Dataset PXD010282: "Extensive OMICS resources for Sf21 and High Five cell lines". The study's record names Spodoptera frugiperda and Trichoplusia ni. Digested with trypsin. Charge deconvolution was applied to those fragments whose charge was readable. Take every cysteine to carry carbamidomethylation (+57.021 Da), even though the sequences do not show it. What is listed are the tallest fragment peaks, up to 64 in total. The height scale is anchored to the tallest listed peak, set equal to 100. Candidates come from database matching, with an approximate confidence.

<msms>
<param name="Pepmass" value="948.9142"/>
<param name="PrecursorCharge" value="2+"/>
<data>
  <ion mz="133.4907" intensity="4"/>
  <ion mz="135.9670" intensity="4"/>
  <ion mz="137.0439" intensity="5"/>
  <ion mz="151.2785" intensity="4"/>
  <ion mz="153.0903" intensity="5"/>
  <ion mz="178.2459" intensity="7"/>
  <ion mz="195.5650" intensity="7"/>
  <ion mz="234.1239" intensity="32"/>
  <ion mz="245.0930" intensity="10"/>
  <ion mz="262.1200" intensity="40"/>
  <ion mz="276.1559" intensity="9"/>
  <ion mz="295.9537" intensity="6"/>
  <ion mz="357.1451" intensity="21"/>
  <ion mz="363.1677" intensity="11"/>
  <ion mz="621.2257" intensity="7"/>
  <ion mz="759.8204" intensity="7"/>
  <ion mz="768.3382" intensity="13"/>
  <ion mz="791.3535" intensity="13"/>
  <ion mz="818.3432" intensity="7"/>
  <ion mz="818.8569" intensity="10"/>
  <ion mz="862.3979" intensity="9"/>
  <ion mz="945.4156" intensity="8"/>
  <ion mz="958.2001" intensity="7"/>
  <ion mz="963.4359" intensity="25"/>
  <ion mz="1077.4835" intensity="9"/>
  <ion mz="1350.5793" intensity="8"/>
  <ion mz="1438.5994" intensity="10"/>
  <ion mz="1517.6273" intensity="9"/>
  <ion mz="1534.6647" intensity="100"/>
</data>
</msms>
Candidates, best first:
- NFTPSGDTNTANSNAEEK | 90%
Modifications: none | Elemental formula: C76H117N23O34 | Calculated mass: 1895.8133 Da | Precursor error: +0.3 ppm | Bond coverage: 8 of 17 | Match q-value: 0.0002 | Source protein: STI1 domain-containing protein (LOC113497270, A0A7E5VWR0) | Location: 55-72 | Organism: Trichoplusia ni | Residues the ladder does not order: N1-F2, P4-S5, G6-T8, N12-E16, E17-K18
Identified fragments: y(2) at 276.16, y(7) at 791.35, y(8) at 862.40, y(9) at 963.44, y(10) at 1077.48, y(13) at 1350.58, y(15) at 1534.66, b(2) at 262.12, b(3) at 363.17, y(15)-NH3 at 1517.63, b(2)-NH3 at 245.09, a(2) at 234.12